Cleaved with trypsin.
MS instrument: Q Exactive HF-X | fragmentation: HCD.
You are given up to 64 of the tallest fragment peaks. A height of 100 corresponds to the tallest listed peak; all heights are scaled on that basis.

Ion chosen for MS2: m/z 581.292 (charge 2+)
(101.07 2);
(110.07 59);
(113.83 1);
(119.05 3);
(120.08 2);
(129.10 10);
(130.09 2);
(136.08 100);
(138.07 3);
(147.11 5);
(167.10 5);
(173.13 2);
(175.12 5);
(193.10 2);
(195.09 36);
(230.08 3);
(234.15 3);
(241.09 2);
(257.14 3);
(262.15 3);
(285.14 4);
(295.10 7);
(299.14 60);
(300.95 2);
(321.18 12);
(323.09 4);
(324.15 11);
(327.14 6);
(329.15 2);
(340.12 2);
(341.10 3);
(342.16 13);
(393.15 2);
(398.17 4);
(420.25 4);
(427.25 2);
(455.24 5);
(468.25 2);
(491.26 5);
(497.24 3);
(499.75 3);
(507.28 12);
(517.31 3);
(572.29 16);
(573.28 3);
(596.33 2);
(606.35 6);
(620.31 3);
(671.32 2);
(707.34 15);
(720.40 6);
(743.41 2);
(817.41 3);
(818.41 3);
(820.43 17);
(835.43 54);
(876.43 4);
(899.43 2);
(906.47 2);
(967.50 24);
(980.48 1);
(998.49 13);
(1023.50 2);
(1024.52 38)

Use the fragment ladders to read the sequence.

Precursor at m/z 581.292 and 2+, hence neutral mass 1160.569 Da.

y ladder, read from the C-terminal end, beginning with water plus a proton (19.018):
y1 175.12: +156.10 = R
y? 491.26: +316.14 = an unresolved gap
y? 620.31: +129.05 = E
y? 707.34: +87.03 = S
y? 820.43: +113.09 = L/I
y? 967.50: +147.07 = F
y? 1024.52: +57.02 = G
Going from the last y ion to the whole peptide (MH+): 137.06 = H

b ions in order from the N-terminus, measured from a proton (1.007):
b2 195.09: +194.08 = a gap that may be G + H (this step gives no order)
b3 342.16: +147.07 = F
b4 455.24: +113.08 = L/I
b6 671.32: +216.08 = a gap that may be C + L/I, or D + T, or E + S (this step gives no order)

Combined: HGFLSE[316.14]R. These steps give only the mass of each gap. L stands for leucine or isoleucine, which have the same mass.

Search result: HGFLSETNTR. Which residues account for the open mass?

316.14: TNT, 316.138 by calculation
Whole peptide: calculated 1160.557 Da, measured 1160.569.

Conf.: 99%
Annotated peaks:
110.07 immonium H
120.08 immonium F
167.10 a2
175.12 y1
195.09 b2
324.15 b3-H2O
342.16 b3
427.25 a4
455.24 b4
491.26 y4
572.29 precursor-H2O^2
620.31 y5
671.32 b6
707.34 y6
820.43 y7
967.50 y8
1024.52 y9